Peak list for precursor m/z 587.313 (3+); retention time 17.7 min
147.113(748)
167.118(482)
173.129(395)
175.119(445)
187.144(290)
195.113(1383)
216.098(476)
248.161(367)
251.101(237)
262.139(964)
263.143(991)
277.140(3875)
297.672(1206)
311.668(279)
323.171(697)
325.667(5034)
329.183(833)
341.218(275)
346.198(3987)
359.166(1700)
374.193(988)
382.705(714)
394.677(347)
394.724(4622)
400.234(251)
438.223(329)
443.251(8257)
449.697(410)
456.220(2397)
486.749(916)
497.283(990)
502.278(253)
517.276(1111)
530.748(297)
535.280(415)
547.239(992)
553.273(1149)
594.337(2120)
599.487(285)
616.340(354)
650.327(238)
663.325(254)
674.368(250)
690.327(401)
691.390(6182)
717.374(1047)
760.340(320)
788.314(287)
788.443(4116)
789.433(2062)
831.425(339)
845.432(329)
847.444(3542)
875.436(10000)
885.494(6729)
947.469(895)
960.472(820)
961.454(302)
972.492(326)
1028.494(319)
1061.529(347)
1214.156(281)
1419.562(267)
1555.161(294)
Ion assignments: y1 = 175.119; y3 = 400.234; y4 = 497.283; y5 = 594.337; y5^2 = 297.672; y6 = 691.390; y6^2 = 346.198; y7 = 788.443; y7^2 = 394.724; y8 = 885.494; y8^2 = 443.251; b3 = 359.166; b4 = 456.220; b5 = 553.273; b5^2 = 277.140; b6 = 650.327; b6^2 = 325.667; b7^2 = 374.193; b8 = 875.436; b8^2 = 438.223; b9 = 972.492; b9^2 = 486.749; b10^2 = 535.280; y6-NH3 = 674.368; a8 = 847.444; int. PP-CO = 167.118; int. PP = 195.113; int. PPQ = 323.171; int. PPPPQ = 517.276
Putative IDs:
#1 SRDPPPPQPPPPPPQR | 0.99
Formula: C79H122N24O22
Calculated mass: 1758.9166 Da
Bond coverage: 12 of 15
From protein: Multivesicular body subunit 12B (MVB12B, Q9H7P6)
Location: 10-25
Taxon: Homo sapiens

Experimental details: The sample was taken from Homo sapiens. Experimental condition: strain: HEK293T; material: virus-like particles; genotype: GAG-eDHFR bait; treatment: vehicle (DMSO). For digestion, trypsin was used. Fragmentation: HCD.